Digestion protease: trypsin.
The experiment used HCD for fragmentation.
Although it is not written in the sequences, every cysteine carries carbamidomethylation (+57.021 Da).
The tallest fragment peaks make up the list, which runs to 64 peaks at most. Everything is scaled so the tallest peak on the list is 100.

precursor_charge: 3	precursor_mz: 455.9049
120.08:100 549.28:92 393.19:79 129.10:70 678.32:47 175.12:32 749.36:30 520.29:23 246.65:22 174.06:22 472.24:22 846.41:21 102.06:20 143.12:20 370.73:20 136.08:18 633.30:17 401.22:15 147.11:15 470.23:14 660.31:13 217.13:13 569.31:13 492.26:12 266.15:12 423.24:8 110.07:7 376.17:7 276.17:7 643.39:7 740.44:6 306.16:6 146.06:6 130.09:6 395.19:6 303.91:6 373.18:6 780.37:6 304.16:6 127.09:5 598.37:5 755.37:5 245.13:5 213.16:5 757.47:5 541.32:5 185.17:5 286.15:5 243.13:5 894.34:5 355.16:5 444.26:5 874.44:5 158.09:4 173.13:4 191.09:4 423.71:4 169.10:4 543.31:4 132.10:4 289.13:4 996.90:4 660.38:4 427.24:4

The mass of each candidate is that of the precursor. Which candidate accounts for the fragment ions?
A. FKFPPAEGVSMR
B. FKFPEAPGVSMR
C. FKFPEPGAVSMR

Which one? A, FKFPPAEGVSMR.

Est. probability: 0.98
Matched peaks: [(102.06, "imm(E)"), (120.08, "imm(F)"), (158.09, "y1-NH3"), (169.10, "PA internal"), (175.12, "y1"), (217.13, "FP-CO internal"), (245.13, "FP internal"), (266.15, "PPA internal"), (276.17, "b2"), (289.13, "y2-NH3"), (306.16, "y2"), (355.16, "PAEG internal"), (376.17, "y3-NH3"), (393.19, "y3"), (395.19, "PPAE internal"), (423.24, "b3"), (423.71, "y8++"), (472.24, "y9++"), (492.26, "y4"), (520.29, "b4"), (549.28, "y5"), (660.31, "y6-H2O"), (678.32, "y6"), (749.36, "y7"), (846.41, "y8"), (874.44, "b8")]